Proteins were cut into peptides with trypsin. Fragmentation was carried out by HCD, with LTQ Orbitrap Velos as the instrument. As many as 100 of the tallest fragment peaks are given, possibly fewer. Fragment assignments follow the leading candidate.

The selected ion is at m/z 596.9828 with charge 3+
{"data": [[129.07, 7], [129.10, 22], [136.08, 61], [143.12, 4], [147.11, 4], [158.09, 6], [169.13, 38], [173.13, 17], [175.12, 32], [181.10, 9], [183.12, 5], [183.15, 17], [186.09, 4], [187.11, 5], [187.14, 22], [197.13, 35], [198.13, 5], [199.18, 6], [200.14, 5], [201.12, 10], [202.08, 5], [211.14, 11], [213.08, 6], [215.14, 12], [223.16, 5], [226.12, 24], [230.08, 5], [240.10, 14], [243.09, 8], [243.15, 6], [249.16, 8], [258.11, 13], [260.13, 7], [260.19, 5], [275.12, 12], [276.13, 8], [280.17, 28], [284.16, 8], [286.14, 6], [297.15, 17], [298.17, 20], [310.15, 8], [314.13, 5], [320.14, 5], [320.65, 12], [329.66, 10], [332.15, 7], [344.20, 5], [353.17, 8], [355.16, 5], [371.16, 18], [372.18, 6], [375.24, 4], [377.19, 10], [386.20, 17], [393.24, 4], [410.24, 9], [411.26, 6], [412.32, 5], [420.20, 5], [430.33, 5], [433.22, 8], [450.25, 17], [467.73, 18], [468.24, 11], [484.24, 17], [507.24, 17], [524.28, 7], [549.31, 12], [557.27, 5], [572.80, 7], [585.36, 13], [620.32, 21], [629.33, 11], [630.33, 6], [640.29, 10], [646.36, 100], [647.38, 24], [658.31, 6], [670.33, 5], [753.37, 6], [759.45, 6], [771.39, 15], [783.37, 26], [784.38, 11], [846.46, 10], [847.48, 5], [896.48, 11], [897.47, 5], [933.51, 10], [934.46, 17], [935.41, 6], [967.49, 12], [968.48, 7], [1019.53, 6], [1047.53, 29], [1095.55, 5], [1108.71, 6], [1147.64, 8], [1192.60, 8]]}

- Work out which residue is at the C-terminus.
  Arginine, written R.

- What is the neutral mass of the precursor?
  The neutral mass is 1787.927 Da, from (m/z − 1.00728) × 3.

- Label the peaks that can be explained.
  {"136.08": "Y immonium", "158.09": "y1-NH3", "175.12": "y1", "371.16": "b3", "420.20": "y3", "484.24": "b4", "507.24": "y4", "620.32": "y5", "783.37": "y6", "896.48": "y7", "967.49": "y8", "1095.55": "y9", "1192.60": "y10"}

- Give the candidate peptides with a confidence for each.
  [Acetyl]-AEQLLPQALYLSNMR
Confidence: near certain
Could also be: none found

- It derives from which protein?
  Tumor necrosis factor alpha-induced protein 3 (Tnfaip3, Q60769), residues 2 to 16.

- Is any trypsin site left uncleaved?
  It has none.

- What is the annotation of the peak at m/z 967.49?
  At m/z 967.49 the ion is y8, which denotes the last 8 residues (ALYLSNMR), charge 1+.